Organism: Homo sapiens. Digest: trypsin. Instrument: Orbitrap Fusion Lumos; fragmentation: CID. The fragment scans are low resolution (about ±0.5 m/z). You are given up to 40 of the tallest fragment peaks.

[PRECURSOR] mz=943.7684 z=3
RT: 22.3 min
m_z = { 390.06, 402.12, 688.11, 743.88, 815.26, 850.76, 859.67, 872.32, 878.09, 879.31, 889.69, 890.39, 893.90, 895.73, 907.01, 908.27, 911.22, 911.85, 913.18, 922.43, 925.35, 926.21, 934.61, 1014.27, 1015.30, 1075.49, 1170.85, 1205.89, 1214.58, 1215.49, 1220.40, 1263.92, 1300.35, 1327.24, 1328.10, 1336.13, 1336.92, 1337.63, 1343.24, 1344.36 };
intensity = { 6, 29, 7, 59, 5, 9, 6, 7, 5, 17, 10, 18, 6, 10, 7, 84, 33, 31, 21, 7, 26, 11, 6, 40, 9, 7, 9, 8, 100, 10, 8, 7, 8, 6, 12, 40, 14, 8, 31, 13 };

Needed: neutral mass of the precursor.
Take the m/z, subtract 1.00728, multiply what remains by 3, and you get 2828.283 Da.

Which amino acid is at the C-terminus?
It is arginine (R).

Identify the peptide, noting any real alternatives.
[+229.1629]-C[+57.0215]VAQC[+57.0215]GC[+57.0215]YDK[+229.1629]DGNYYDVGAR, probability 99%

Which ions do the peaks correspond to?
b16(2+) at 1214.58; b11(2+) at 908.27; y11(2+) at 743.88; y9 at 1014.27; b9 at 1343.24; y4 at 402.12; b9+i at 1344.36; b19(2+) at 1328.10; y9+i at 1015.30; b10(2+) at 850.76; y18(2+) at 1170.85; y19(2+) at 1220.40; b16-NH3(2+) or b16-H2O(2+) at 1205.89; b4 at 688.11; b17(2+) at 1263.92; b14(2+) at 1075.49; b1 at 390.06

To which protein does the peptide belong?
Mucin-5B (MUC5B, Q9HC84), residues 1214 to 1233.